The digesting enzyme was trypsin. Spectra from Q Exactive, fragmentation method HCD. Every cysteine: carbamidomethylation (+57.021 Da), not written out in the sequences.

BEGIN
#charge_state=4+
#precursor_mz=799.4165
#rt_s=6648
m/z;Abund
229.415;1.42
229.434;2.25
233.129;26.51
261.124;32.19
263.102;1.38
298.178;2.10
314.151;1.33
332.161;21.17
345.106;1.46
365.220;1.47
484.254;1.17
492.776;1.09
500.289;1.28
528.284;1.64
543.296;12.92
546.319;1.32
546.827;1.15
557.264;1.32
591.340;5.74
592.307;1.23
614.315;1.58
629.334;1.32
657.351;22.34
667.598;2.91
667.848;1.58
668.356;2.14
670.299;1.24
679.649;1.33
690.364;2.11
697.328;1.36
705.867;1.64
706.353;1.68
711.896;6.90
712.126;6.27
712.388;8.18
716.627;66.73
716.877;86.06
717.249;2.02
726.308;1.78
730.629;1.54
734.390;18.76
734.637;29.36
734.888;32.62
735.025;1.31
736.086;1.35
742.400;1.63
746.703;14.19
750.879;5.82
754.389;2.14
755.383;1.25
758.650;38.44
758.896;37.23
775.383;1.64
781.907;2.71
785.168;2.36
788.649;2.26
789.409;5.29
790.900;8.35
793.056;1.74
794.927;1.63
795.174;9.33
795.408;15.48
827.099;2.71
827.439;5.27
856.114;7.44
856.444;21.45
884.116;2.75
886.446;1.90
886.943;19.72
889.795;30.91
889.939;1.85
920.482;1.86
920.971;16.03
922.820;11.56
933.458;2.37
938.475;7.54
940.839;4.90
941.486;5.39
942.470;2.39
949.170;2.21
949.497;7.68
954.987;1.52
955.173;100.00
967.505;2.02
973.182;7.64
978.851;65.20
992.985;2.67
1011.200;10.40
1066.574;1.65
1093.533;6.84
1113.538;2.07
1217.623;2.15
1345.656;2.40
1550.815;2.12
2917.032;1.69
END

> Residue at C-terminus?
Arginine [R].

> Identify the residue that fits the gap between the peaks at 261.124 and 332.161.
Gap of 71.037 observed, consistent with residue mass 71.037 for alanine (A).

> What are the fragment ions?
955.17 is y26+++ | 716.88 is y26++++ 13C | 716.63 is y26++++ | 978.85 is y27+++ | 758.65 is y28++++ | 758.90 is y28++++ 13C | 734.89 is y27++++ 13C2 | 261.12 is b2 | 889.80 is y24+++ | 734.64 is y27++++ 13C | 233.13 is a2 | 657.35 is y12++ | 856.44 is y23+++ 13C | 332.16 is b3 | 886.94 is y16++ | 734.39 is y27++++ | 746.70 is y20+++ | 543.30 is y10++ | 922.82 is y25+++ | 1011.20 is y28+++ | 856.11 is y23+++ | 711.90 is b13++ | 941.49 is b17++ | 789.41 is y21+++ | 827.44 is y22+++ 13C | 827.10 is y22+++ | 992.99 is y18++ | 298.18 is internal PVT | 967.51 is y9-NH3 | 706.35 is y13-NH3++ | 705.87 is y13-H2O++ | 528.28 is b5 | 742.40 is y7-NH3 | 365.22 is internal PAPV | 314.15 is b3-H2O | 629.33 is b6 | 500.29 is a5 | 484.25 is y9-NH3++ | 492.78 is y9++

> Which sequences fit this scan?
YPAPVTSLKPRPDGTWDVETPQGSVRANR
P(correct): 0.99